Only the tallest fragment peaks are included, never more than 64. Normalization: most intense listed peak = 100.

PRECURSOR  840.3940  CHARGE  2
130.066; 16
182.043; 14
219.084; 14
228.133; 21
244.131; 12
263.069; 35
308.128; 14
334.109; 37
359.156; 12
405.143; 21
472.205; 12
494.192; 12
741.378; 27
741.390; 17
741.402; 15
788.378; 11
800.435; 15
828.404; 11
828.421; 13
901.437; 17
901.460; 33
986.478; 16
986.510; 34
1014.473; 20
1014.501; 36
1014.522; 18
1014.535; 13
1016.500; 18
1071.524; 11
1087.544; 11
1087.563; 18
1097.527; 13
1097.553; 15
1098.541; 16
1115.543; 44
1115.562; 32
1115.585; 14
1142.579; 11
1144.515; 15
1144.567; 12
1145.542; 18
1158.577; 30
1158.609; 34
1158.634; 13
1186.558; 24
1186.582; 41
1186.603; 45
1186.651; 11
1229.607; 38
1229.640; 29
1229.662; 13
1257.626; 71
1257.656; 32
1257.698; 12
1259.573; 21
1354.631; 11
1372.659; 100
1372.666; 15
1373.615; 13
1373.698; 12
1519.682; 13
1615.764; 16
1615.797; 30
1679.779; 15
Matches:
1. LNEDLRSWTAADM(+15.99)AA: 99%
Modified residues: oxidation on M13 | Formula: C70H110N20O26S | Theoretical neutral mass: 1678.7621 Da | Share of listed intensity explained: 48% | Bonds covered: 10 of 14 | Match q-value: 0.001 | Precursor neutral mass: 1678.773 Da | Order not shown by the fragments: L1-N2, E3-D4, L5-R6
Interpreted peaks:
228.133,b2
244.131,y3-CH4SO
308.128,y3
334.109,int(ADM(+15.99))
359.156,y4-CH4SO
405.143,y4-H2O
472.205,b4
494.192,y5
741.390,b6
800.435,a7
828.421,b7
986.510,a8
1014.501,b8
1087.563,a9
1097.527,b9-H2O
1098.541,b9-H2O 13C
1115.543,b9
1144.567,y11-CH4SO
1158.577,a10
1186.582,b10
1229.640,a11
1257.626,b11
1354.631,b12-H2O
1372.659,b12
1519.682,b13
1679.779,precursor

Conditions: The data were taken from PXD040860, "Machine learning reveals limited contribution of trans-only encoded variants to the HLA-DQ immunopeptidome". The biological material was derived from Homo sapiens. Conditions of this sample: run type: fraction series; strain: IHW09100; material: HLA-homozygous B lymphoblastoid cells; medium: RPMI with 15% fetal bovine serum and sodium pyruvate; extract: HLA-DQ-bound peptides (SPVL3 antibody affinity eluate); fraction: RP-HPLC fraction 22. The peptides under study were measured in the absence of a protease digestion step. Source instrument: TripleTOF 5600.